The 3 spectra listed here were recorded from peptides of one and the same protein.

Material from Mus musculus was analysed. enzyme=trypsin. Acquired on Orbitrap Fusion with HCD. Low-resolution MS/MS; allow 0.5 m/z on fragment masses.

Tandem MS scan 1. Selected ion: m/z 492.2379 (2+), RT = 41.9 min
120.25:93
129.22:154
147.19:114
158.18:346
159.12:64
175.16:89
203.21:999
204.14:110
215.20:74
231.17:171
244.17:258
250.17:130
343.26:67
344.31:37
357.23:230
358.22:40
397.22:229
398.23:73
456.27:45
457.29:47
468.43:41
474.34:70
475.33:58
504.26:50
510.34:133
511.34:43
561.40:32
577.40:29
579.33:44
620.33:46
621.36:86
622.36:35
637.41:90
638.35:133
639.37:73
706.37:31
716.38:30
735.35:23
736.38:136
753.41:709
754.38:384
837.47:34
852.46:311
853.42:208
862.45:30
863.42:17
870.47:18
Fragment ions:
- 147.19: y_1 +K
- 250.17: y_2 +C
- 397.22: y_3 +F
- 510.34: y_4 +L
- 638.35: y_5 +Q
- 753.41: y_6 +D
- 852.46: y_7 +V
- 231.17: b_2 +MV
- 474.34: b_4 +DQ
- 837.47: b_7 +LFC
- 129.22: y_1-H2O
- 620.33: y_5-H2O
- 621.36: y_5-NH3
- 735.35: y_6-H2O
- 736.38: y_6-NH3
- 456.27: b_4-H2O
- 457.29: b_4-NH3
- 716.38: b_6-H2O
- 203.21: a_2
- 706.37: a_6
- 120.25: immonium F
- 398.23: y_3 M+1
- 511.34: y_4 M+1
- 622.36: y_5-NH3 M+1
- 639.37: y_5 M+1
- 754.38: y_6 M+1
- 853.42: y_7 M+1
Rank 1: MVDQLFCK
Match probability: 99%

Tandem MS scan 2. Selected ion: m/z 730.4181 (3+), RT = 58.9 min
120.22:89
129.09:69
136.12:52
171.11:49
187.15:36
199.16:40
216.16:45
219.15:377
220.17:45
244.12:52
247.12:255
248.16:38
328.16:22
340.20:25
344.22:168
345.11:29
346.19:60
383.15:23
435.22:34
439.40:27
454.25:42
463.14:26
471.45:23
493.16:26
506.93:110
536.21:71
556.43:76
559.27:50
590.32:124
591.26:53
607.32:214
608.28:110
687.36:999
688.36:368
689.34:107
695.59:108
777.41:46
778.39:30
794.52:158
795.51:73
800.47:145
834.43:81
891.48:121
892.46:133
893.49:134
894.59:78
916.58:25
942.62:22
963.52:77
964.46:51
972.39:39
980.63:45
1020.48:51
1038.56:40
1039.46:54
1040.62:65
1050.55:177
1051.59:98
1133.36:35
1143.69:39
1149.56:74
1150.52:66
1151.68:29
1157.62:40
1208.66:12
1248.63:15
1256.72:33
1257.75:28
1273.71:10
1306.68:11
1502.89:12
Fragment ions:
- 493.16: y_5
- 590.32: y_6 +P
- 687.36: y_7 +P
- 344.22: y_7^2
- 800.47: y_8 +L
- 963.52: y_9 +Y
- 1050.55: y_10 +S
- 1149.56: y_11 +V
- 1248.63: y_12 +V
- 794.52: y_15^2 +PEL
- 247.12: b_2 +FV
- 346.19: b_3 +V
- 471.45: b_8^2
- 1040.62: b_9 +V
- 695.59: b_12^2 +VSY
- 1502.89: b_13 +L
- 129.09: y_1-H2O
- 216.16: y_2-H2O
- 328.16: b_3-H2O
- 219.15: a_2
- 120.22: immonium F
- 136.12: immonium Y
- 591.26: y_6 M+1
- 688.36: y_7 M+1
- 964.46: y_9 M+1
- 1051.59: y_10 M+1
- 1150.52: y_11 M+1
Rank 1: FVVKKPELVVSYLPPGMASK
Match probability: 99%

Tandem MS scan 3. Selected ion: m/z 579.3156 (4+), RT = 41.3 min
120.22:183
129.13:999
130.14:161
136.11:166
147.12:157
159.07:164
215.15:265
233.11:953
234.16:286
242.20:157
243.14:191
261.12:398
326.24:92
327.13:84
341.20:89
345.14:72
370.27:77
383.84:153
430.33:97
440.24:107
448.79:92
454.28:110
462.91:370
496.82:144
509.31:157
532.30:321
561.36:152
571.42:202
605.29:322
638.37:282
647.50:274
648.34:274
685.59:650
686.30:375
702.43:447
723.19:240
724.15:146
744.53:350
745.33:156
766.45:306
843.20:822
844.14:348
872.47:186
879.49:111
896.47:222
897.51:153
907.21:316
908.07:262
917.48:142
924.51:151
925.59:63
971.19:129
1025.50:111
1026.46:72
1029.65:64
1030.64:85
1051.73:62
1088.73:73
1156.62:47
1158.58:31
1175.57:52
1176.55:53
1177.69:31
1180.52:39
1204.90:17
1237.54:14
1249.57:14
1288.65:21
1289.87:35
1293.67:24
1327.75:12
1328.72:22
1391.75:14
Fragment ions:
- 147.12: y_1 +K
- 509.31: y_5
- 638.37: y_6 +E
- 766.45: y_7 +K
- 383.84: y_7^2
- 879.49: y_8 +I
- 440.24: y_8^2
- 1051.73: y_10 +TA
- 1180.52: y_11 +E
- 1327.75: y_12 +F
- 843.20: y_15^2 +PEM
- 907.21: y_16^2 +K
- 605.29: y_16^3
- 971.19: y_17^2 +K
- 685.59: y_18^3 +I
- 723.19: y_19^3 +I
- 261.12: b_2 +FI
- 129.13: y_1-H2O
- 243.14: b_2-H2O
- 233.11: a_2
- 120.22: immonium F
Rank 1: FIIKKPEMFETAIKESTSSK
Match probability: 99%

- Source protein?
  General transcription factor II-I (Gtf2i, Q9ESZ8).

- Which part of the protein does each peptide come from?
  MVDQLFCK (469-476), FVVKKPELVVSYLPPGMASK (641-660), FIIKKPEMFETAIKESTSSK (803-822).

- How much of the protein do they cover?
  5% (48 of 998 residues).